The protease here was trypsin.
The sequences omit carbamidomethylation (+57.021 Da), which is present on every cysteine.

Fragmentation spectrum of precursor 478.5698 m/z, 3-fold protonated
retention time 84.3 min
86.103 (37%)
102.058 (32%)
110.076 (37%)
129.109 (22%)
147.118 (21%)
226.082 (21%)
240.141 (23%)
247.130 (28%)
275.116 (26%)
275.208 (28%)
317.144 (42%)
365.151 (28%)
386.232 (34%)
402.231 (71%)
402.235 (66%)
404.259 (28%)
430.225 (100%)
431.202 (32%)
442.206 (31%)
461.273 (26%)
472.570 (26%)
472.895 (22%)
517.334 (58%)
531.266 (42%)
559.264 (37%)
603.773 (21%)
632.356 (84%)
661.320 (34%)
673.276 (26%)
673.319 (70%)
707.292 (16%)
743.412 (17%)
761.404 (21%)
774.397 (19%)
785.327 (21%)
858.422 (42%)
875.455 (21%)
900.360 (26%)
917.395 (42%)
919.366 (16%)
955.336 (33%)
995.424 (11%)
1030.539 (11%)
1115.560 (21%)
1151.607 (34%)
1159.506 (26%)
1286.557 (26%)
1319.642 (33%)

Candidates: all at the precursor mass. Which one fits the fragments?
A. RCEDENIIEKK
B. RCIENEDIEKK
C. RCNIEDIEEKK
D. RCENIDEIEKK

Select B (RCIENEDIEKK). Counting the matched b and y ions gives 5 for A, 11 for B, 5 for C and 7 for D.

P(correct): 90%
Peaks accounted for: 275.208 [y2], 317.144 [b2], 386.232 [y3-H2O], 402.231 [a3], 430.225 [b3], 472.570 [p-H2O(3+)], 472.895 [p-NH3(3+)], 517.334 [y4], 559.264 [b4], 632.356 [y5], 673.319 [b5], 761.404 [y6], 785.327 [b6-NH3], 858.422 [y7-NH3], 875.455 [y7], 900.360 [b7-NH3], 917.395 [b7], 1159.506 [b9]